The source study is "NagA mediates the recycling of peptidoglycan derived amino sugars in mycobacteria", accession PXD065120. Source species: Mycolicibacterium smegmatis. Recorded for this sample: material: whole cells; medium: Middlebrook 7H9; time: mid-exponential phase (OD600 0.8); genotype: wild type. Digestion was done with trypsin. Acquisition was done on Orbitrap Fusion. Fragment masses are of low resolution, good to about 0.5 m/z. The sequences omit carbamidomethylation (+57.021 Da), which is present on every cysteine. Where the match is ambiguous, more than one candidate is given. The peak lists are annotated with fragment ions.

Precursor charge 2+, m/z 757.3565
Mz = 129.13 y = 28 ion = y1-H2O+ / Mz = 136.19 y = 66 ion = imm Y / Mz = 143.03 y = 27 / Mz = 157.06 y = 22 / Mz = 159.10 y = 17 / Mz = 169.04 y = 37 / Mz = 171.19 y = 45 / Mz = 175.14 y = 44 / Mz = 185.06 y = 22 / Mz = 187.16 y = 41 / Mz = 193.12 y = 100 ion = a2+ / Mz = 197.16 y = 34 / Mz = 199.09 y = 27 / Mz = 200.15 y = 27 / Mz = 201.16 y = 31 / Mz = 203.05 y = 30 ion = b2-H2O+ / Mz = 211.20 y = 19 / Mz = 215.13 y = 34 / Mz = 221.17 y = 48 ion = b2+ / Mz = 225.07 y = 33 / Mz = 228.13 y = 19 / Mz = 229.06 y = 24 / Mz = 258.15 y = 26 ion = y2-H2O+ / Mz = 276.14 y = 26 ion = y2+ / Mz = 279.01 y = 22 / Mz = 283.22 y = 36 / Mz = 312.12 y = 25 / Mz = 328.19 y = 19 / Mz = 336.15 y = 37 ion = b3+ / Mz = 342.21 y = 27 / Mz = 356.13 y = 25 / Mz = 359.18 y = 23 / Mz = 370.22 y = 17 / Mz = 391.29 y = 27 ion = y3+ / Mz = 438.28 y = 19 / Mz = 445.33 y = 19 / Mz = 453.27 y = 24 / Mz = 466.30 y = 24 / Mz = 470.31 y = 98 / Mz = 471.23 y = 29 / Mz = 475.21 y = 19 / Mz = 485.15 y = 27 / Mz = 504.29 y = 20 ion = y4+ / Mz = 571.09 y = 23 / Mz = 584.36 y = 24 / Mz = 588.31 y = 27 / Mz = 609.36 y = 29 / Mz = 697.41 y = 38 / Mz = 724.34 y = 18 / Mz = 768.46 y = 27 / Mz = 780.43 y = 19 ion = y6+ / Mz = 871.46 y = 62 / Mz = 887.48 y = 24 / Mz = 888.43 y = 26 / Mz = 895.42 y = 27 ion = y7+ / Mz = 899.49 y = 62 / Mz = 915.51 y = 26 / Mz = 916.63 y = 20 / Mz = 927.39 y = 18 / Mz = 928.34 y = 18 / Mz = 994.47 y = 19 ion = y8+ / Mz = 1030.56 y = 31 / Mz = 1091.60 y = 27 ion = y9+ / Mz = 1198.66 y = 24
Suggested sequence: GYDSPVDYLIDEK
Confidence: very strong
Modifications: none
Elemental formula: C68H100N14O25
Monoisotopic mass: 1512.6984 Da
Bond coverage: 9 of 12
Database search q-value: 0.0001
Order not fixed by the main ion series: G1-Y2, Y8-L9, E12-K13